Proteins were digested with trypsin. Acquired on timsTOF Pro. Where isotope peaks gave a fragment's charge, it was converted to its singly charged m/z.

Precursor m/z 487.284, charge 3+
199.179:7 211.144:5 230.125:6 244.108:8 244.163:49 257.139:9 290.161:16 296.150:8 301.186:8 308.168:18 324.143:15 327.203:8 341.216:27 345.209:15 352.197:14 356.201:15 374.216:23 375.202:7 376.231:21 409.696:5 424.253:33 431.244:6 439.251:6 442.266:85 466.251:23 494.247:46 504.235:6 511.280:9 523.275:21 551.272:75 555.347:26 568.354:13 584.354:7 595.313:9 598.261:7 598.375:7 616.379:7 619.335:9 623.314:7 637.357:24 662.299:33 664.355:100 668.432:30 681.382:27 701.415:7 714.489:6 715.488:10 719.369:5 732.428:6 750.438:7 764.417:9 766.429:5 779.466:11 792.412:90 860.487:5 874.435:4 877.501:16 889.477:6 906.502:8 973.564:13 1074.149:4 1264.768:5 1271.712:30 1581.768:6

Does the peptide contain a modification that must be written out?
No, none to report.

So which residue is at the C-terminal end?
Lysine (K)

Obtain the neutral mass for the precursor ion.
1458.830 Da [(m/z − 1.00728) × 3].

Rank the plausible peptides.
GLHWGLQLLPTPK
Probability correct: 99%

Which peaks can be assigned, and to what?
664.355  b6
792.412  b7
442.266  y4
551.272  b5
244.163  y2
494.247  b4
424.253  y4-18
1271.712  y11-18
668.432  y6
555.347  y5
466.251  a4
523.275  a5
308.168  b3
290.161  b3-18
345.209  y3
324.143  int HW
779.466  y7-17
764.417  a7
327.203  y3-18
244.108  int WG
296.150  int HW-28
211.144  int LP

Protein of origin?
TLC domain-containing protein 2 (Tlcd2, Q8VC26), residues 18 to 30.

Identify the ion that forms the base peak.
The m/z 664.355 peak is b6, meaning the first 6 residues (GLHWGL), charge 1+.

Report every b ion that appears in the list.
b3, b4, b5, b6 and b7.

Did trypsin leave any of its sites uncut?
Zero.